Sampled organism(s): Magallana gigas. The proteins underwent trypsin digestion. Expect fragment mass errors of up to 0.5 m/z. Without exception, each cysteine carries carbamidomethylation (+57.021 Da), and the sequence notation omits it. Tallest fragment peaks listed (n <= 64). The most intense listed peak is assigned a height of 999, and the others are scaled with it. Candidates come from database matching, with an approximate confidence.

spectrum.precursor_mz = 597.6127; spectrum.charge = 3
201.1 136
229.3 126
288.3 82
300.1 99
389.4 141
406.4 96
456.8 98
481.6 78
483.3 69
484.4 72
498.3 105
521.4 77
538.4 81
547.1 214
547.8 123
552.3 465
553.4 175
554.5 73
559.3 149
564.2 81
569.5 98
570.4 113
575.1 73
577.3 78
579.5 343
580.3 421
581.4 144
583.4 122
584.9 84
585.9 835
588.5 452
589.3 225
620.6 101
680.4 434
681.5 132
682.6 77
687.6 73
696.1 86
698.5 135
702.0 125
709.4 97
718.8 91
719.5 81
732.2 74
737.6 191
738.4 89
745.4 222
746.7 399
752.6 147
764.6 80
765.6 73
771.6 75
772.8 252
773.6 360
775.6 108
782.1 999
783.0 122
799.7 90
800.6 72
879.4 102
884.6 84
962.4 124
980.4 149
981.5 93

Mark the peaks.
a2 or b4++ = 201.1 | b2 = 229.3 | y2 = 288.3 | b3 = 300.1 | y3 = 389.4 | y6++ = 406.4 | y7++ = 456.8 | y8++ = 521.4 | y4 = 552.3 | y4 13C = 553.4 | y9-H2O++ = 585.9 | b11++ = 620.6 | y5 = 680.4 | y5 13C = 681.5 | y11++ = 696.1 | b12++ = 702.0 | b7-H2O = 732.2 | y12++ = 746.7 | b13++ = 752.6 | y13++ = 782.1 | b8 = 879.4 | b9 = 980.4 | b9 13C = 981.5

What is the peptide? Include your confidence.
{"DLATDSFETMQYTLR": 0.99}

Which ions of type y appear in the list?
y2, y3, y4, y5, y6, y7, y8, y11, y12 and y13.

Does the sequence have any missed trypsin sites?
None present.